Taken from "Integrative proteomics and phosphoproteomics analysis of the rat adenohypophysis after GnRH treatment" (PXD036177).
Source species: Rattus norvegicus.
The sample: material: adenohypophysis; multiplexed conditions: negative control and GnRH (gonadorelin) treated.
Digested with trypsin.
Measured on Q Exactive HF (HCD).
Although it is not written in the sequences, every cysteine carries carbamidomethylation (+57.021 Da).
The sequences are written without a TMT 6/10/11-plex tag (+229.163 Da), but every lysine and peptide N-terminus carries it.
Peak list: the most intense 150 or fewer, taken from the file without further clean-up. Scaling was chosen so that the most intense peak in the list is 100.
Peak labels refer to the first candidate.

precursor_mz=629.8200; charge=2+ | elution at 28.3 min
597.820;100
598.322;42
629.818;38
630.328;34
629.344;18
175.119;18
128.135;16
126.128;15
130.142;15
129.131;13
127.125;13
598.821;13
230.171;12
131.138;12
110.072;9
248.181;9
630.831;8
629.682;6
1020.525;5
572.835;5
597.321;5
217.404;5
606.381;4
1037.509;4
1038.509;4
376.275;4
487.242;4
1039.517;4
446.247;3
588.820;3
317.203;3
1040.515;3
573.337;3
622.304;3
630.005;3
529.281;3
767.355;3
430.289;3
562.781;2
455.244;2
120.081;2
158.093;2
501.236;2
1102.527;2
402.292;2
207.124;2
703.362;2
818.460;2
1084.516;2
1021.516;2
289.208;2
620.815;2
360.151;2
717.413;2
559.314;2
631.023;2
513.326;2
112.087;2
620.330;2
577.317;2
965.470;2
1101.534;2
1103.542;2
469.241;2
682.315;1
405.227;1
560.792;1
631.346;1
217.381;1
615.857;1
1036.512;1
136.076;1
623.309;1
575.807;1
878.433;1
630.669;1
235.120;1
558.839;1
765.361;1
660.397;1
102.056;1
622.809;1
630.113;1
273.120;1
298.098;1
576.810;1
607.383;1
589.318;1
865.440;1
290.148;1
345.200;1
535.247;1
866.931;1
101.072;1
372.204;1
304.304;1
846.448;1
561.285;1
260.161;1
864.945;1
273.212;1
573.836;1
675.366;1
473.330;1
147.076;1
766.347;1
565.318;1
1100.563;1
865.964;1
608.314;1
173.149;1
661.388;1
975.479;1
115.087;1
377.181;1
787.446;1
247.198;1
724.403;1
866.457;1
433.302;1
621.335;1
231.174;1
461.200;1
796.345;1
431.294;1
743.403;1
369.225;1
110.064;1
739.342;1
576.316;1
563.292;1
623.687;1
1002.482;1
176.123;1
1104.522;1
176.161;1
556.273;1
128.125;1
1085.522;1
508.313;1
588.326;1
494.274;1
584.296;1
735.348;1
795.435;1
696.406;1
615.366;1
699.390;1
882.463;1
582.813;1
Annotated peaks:
175.119,y1
290.148,y2
377.181,y3
535.247,y5
682.315,y6
317.203,b1
430.289,b2
577.317,b3
882.463,b6
1084.516,b8
158.093,y1-17
273.120,y2-17
360.151,y3-17
461.200,y4-17
878.433,y8-64
513.326,b3-64
559.314,b3-18
717.413,b5-64
818.460,b6-64
1020.525,b8-64
289.208,a1
402.292,a2
597.820,p-64^2
620.815,p-18^2
629.818,p^2
112.087,Imm-R-17
120.081,Imm-F
230.171,intact tag
126.128,tag reporter
127.125,tag reporter
128.125,tag reporter
128.135,tag reporter
129.131,tag reporter
130.142,tag reporter
131.138,tag reporter
176.123,y1+i
231.174,intact tag+i
431.294,b2+i
598.322,p-64^2+i
598.821,p-64^2+2i
1085.522,b8+i
Best match: SLM[Oxidation]FGTSDR
Estimated probability: 98%
Modified residues: oxidation on M3
Elemental formula: C50[13C]4H88N13[15N]O18S
Theoretical neutral mass: 1257.6226 Da
Precursor mass error: +2.2 ppm
Intensity explained: 60%
Bonds covered: 7 of 8
Protein's organism: Rattus norvegicus
Neutral mass: 1257.625 Da
Cleavage: one end was not made by the enzyme